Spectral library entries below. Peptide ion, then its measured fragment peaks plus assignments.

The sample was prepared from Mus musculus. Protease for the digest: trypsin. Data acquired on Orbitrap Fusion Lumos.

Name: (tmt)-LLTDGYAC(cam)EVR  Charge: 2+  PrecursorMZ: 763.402
120.081, 0.14
133.043, 0.07 = imm. C(cam)
136.076, 0.21 = imm. Y
157.134, 0.24
158.093, 0.12 = y1-NH3
159.092, 0.13
167.082, 0.04
173.150, 0.07
175.119, 0.49 = y1
176.160, 0.07
186.153, 0.05
188.160, 0.10
208.097, 0.04
213.087, 0.04
225.124, 0.06
230.171, 1.00 = tag ion
240.171, 0.14
248.181, 0.09
268.166, 0.17
273.213, 0.04
274.188, 0.21 = y2
290.081, 0.06
315.260, 0.17 = a1
321.156, 0.04
331.219, 0.18
343.255, 0.20 = b1
345.198, 0.05
359.213, 0.15
361.117, 0.04 = int. AC(cam)E
372.199, 0.04
376.276, 0.20
401.288, 0.07
456.339, 0.07 = b2
531.317, 0.04
543.299, 0.04
562.355, 0.06
572.280, 0.05
618.348, 0.07
635.293, 0.05
672.414, 0.11 = b4
691.398, 0.06
719.348, 0.05
729.435, 0.14 = b5
731.401, 0.10
731.904, 0.12
771.408, 0.09
806.379, 0.08
854.383, 0.28 = y7
864.501, 0.04 = a6
892.497, 0.07 = b6
919.507, 0.05
935.421, 0.05
1049.464, 0.08
1070.454, 0.04 = y9
1103.576, 0.03
1127.487, 0.07
1179.506, 0.04
1183.541, 0.05 = y10
1196.531, 0.16
1305.669, 0.05
1368.658, 0.07
1369.664, 0.08
1370.663, 0.08
1371.666, 0.09
Assignment confidence: 99%

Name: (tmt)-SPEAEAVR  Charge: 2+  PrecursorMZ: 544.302
142.098, 0.07
143.118, 0.06 = int. AV-CO
157.109, 0.04 = y1-H2O
158.093, 0.22 = y1-NH3
171.113, 0.04 = int. AV
173.150, 0.06
175.119, 1.00 = y1
176.160, 0.06
186.153, 0.05
188.160, 0.09
199.108, 0.04 = int. PE-CO
201.087, 0.08 = int. EA
227.103, 0.12 = int. PE
230.171, 0.67 = tag ion
241.155, 0.04
248.181, 0.04
257.161, 0.14 = y2-NH3
262.152, 0.17
269.150, 0.03
272.125, 0.04 = int. AEA
274.188, 0.05 = y2
287.192, 0.04
289.208, 0.27 = a1
298.140, 0.13 = int. PEA
307.672, 0.03
317.203, 0.44 = b1
328.199, 0.07 = y3-NH3
345.225, 0.34 = y3
357.178, 0.03
372.193, 0.04
376.277, 0.03
427.183, 0.11 = int. PEAE
474.241, 0.04
474.268, 0.03 = y4
498.221, 0.12 = int. PEAEA
500.284, 0.04
515.304, 0.06 = a3
518.269, 0.05
529.297, 0.05
535.297, 0.06 = precursor-H2O++
586.341, 0.06 = a4
597.289, 0.04 = int. PEAEAV
613.349, 0.05
614.336, 0.31 = b4
619.317, 0.14
674.348, 0.05 = y6
715.383, 0.14 = a5
732.401, 0.07
742.379, 0.03
743.379, 0.65 = b5
754.375, 0.06 = y7-NH3
771.401, 0.58 = y7
786.421, 0.12 = a6
796.406, 0.03 = b6-H2O
814.416, 0.48 = b6
858.433, 0.18
885.488, 0.03 = a7
912.448, 0.08
913.484, 0.05 = b7
915.455, 0.06
929.469, 0.29
930.469, 0.57
932.479, 0.33
933.478, 0.36
Assignment confidence: 99%